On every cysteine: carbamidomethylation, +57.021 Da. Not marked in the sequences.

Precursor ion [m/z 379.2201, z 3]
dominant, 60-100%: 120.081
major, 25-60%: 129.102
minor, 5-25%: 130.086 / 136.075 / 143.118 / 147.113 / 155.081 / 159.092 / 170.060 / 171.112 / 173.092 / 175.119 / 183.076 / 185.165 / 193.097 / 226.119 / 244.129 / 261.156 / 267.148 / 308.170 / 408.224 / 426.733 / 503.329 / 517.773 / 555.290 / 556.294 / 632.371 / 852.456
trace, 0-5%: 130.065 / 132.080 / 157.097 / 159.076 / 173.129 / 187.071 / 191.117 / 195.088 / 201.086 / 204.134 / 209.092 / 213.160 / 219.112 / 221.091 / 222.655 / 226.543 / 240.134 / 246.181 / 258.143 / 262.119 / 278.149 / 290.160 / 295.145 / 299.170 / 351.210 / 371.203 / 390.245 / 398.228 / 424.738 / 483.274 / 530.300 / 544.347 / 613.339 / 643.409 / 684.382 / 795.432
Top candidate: AVIGYELSKR
P(correct): 98%
Molecular formula: C51H86N14O15; Intensity explained: 19%; Bond coverage: 7 of 9; Protein: Probable butyrate kinase (buk, H9UAE2); Neutral mass: 1134.638 Da
Labelled peaks:
ion	m/z
a2	143.118
Imm-Y	136.075
y7	852.456
y1	175.119
y5	632.371
b2	171.112
y4	503.329
y7^2	426.733
y6	795.432
y3	390.245
y8^2	483.274

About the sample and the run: Species: Fervidobacterium pennivorans DSM 9078. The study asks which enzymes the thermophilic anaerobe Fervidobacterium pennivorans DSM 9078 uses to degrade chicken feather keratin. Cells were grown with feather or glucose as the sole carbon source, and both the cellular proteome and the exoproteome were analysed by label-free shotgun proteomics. Sample details: strain: DSM 9078; genome: CP003260. enzyme=trypsin. Instrument used: Orbitrap Exploris 480.